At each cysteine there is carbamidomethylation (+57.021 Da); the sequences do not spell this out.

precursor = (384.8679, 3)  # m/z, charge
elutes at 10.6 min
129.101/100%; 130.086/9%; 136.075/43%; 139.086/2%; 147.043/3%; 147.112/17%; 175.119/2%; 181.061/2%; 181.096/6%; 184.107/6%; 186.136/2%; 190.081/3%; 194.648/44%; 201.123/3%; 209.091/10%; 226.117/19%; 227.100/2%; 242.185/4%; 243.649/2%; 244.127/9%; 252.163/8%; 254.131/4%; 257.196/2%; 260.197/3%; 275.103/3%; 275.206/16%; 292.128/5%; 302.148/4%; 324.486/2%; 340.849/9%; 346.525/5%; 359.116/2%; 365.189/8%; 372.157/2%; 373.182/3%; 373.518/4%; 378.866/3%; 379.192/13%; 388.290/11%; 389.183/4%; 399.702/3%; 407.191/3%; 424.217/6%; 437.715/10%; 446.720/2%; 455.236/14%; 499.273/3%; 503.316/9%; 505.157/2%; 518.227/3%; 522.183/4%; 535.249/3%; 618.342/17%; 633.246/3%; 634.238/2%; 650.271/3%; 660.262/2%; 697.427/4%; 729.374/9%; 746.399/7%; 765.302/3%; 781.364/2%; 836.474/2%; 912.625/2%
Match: DKYQDDLKK - high
Modified residues: none; Precursor error: -0.3 ppm; Bonds covered: 8 of 8; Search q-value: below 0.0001; Source protein: Not3 domain-containing protein (ntl-3, G5EFX8); Protein positions: 42-50; Neutral mass: 1151.582 Da
Assigned peaks:
147.11,y1
275.21,y2
388.29,y3
194.65,y3++
503.32,y4
252.16,y4++
618.34,y5
746.40,y6
455.24,y7++
346.53,y8+++
244.13,b2
407.19,b3
535.25,b4
650.27,b5
765.30,b6
129.10,y1-H2O
130.09,y1-NH3
257.20,y2-H2O
186.14,y3-NH3++
243.65,y4-NH3++
729.37,y6-NH3
365.19,y6-NH3++
446.72,y7-NH3++
226.12,b2-H2O
227.10,b2-NH3
389.18,b3-H2O
518.23,b4-NH3
633.25,b5-NH3
378.87,precursor-H2O+++
379.19,precursor-NH3+++
242.19,int LK
292.13,int YQ
359.12,int QDD
522.18,int YQDD
136.08,imm. Y

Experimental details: Material from Caenorhabditis elegans was analysed. Sample conditions: material: embryos; treatment: heat stress (26 °C); extract: GFP-Trap immunoprecipitation. The proteins were cleaved with trypsin. Mass spectrometer: Orbitrap Exploris 480. Fragmentation method: HCD.